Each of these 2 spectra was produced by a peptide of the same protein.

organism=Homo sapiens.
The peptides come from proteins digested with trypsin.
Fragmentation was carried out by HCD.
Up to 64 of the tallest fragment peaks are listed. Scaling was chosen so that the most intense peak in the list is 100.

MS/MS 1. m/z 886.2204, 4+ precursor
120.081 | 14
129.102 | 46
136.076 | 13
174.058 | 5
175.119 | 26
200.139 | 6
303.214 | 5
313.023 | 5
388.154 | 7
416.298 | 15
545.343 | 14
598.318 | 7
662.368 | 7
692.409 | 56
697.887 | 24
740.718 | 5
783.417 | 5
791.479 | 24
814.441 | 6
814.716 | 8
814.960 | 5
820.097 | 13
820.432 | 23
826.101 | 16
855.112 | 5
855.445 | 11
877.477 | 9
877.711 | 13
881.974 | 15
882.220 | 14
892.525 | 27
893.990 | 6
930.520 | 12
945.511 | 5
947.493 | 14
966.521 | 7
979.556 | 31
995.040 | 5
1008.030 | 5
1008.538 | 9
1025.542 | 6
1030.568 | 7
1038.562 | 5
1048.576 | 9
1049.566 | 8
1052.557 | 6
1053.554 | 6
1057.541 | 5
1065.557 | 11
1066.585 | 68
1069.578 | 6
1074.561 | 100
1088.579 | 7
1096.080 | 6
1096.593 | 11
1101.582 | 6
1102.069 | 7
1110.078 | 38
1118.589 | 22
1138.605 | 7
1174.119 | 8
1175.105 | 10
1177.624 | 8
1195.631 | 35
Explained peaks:
120.081,Imm-F
174.058,b1
175.119,y1
200.139,y3-NH3^2
303.214,y2
388.154,b3
416.298,y3
545.343,y4
598.318,y10^2
662.368,y11^2
692.409,y5
697.887,y12^2
791.479,y6
826.101,b20^3
855.112,b21^3
855.445,b21^3+i
881.974,precursor-NH3^4
882.220,precursor-NH3^4+i
892.525,y7
966.521,b15^2
979.556,y8
1008.538,b16-NH3^2
1048.576,y9-H2O
1049.566,y9-NH3
1065.557,b17-H2O^2
1066.585,y9
1074.561,b17^2
1110.078,b18^2
1174.119,b19^2
1177.624,y10-H2O
1195.631,y10
Suggested sequence: (ac)-MDVFLMIRRHKTTIFTDAKESSTVFELKR
Match confidence: high, 99%

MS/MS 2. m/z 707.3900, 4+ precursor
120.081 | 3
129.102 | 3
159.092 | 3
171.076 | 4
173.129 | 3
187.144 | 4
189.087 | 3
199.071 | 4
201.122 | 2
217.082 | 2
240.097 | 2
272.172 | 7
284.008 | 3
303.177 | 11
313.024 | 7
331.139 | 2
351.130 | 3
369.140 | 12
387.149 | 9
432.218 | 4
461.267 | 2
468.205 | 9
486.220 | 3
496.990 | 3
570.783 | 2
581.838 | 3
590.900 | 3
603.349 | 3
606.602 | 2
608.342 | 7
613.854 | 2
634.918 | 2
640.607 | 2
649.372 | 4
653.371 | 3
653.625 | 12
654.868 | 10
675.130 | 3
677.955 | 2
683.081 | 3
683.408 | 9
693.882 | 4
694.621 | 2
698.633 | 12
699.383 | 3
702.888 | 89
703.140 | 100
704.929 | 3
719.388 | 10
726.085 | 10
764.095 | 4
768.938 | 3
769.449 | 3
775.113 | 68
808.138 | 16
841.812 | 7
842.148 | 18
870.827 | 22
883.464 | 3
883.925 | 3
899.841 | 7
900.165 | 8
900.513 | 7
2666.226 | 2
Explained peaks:
120.081,Imm-F
173.129,int TV-CO
189.087,a2
199.071,b2-H2O
201.122,int TV
217.082,b2
303.177,y2
387.149,b4-H2O
432.218,y3
486.220,b5-H2O
653.371,y22^4
654.868,y11^2
675.130,y23^4
683.081,y17^3
702.888,precursor-H2O^4
703.140,precursor-NH3^4
719.388,y12^2
726.085,y18^3
768.938,y13^2
775.113,y19^3
808.138,y20^3
841.812,y21^3
842.148,y21^3+i
870.827,y22^3
899.841,y23^3
Suggested sequence: ESSTVFELKRIVEGILKRPPDEQR
Match confidence: high, 99%

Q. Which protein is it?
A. Elongin-B (ELOB, Q15370).

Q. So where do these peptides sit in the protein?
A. MDVFLMIRRHKTTIFTDAKESSTVFELKR (1-29), ESSTVFELKRIVEGILKRPPDEQR (20-43).

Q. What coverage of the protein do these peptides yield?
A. The peptides include 43 of the 118 residues of the protein (36%).